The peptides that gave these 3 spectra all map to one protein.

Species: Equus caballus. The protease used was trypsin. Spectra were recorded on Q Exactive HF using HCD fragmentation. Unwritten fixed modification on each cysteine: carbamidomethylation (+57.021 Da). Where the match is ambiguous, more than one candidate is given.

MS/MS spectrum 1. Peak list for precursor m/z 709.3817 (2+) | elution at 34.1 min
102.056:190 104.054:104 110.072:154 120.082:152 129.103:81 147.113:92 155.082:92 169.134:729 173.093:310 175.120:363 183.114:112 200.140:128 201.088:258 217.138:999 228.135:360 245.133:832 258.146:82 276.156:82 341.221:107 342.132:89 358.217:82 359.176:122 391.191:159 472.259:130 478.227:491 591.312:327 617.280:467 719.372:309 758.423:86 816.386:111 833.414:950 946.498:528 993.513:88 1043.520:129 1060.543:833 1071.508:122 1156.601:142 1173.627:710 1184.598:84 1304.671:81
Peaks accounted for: 175.120: y1 +R | 391.191: y3 +TD | 478.227: y4 +S | 591.312: y5 +I | 719.372: y6 +Q | 833.414: y7 +N | 946.498: y8 +L | 1060.543: y9 +N | 1173.627: y10 +L | 1304.671: y11 +M | 245.133: b2 +LM | 358.217: b3 +L | 472.259: b4 +N | 816.386: y7-NH3 | 1043.520: y9-NH3 | 1156.601: y10-NH3 | 217.138: a2 | 200.140: internal LN-CO | 228.135: internal LN | 341.221: internal LNL | 359.176: internal MLN | 104.054: Imm-M
Ranked matches: {"LMLNLNQISTDR": 0.99}

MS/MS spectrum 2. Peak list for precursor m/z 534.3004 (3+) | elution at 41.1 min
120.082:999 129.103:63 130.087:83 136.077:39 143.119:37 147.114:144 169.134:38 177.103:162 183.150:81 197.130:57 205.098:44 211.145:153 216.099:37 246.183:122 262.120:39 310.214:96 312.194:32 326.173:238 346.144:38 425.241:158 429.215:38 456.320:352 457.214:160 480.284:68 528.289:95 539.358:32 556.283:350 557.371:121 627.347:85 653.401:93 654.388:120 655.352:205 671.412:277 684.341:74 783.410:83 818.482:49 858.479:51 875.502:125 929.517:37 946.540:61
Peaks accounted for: 147.114: y1 +K | 246.183: y2 +V | 456.320: y4 +PL | 557.371: y5 +T | 671.412: y6 +N | 818.482: y7 +F | 875.502: y8 +G | 946.540: y9 +A | 197.130: b2 +VP | 310.214: b3 +L | 425.241: b4 +D | 556.283: b5 +M | 655.352: b6 +V | 783.410: b8 +AG | 129.103: y1-H2O | 130.087: y1-NH3 | 539.358: y5-H2O | 653.401: y6-H2O | 654.388: y6-NH3 | 858.479: y8-NH3 | 929.517: y9-NH3 | 169.134: a2 | 528.289: a5 | 177.103: internal GF-CO | 183.150: internal PL-CO | 205.098: internal GF | 211.145: internal PL | 216.099: internal NT | 262.120: internal FN | 312.194: internal TPL | 326.173: internal PLD | 346.144: internal DMV | 457.214: internal PLDM | 120.082: Imm-F
Ranked matches: {"VPLDMVAGFNTPLVK": 0.99}

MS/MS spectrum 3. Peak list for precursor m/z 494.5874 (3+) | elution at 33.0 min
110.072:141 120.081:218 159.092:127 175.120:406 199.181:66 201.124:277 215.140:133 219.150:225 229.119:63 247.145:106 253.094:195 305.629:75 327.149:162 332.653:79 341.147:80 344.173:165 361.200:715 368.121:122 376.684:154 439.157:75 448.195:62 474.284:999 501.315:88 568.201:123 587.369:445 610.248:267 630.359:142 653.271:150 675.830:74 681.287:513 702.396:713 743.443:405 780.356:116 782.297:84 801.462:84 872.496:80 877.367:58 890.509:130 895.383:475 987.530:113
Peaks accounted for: 175.120: y1 +R | 361.200: y2 +W | 474.284: y3 +L | 587.369: y4 +I | 702.396: y5 +D | 801.462: y6 +V | 872.496: y7 +A | 987.530: y8 +D | 610.248: b5 | 305.629: b5++ | 681.287: b6 +A | 341.147: b6++ | 780.356: b7 +V | 895.383: b8 +D | 448.195: b8++ | 344.173: y2-NH3 | 675.830: y11-H2O++ | 877.367: b8-H2O | 215.140: a2 | 201.124: internal DI-CO | 229.119: internal DI | 253.094: internal DH | 368.121: internal DHD | 439.157: internal DHDA | 110.072: Imm-H | 159.092: Imm-W
Ranked matches: {"LEDHDAVDILWR": 0.99}
Likely also present: VFLENVIR (2+), giving 247.145: b2 | 501.315: y4 | 630.359: y5 | 743.443: y6 | 890.509: y7

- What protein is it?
  Lipid-binding serum glycoprotein N-terminal domain-containing protein (LOC106781244, F6TY91).

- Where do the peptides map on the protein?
  LEDHDAVDILWR (66-77), VPLDMVAGFNTPLVK (134-148), LMLNLNQISTDR (416-427).

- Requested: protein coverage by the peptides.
  The peptides cover 39 of the 510 residues, i.e. 8%.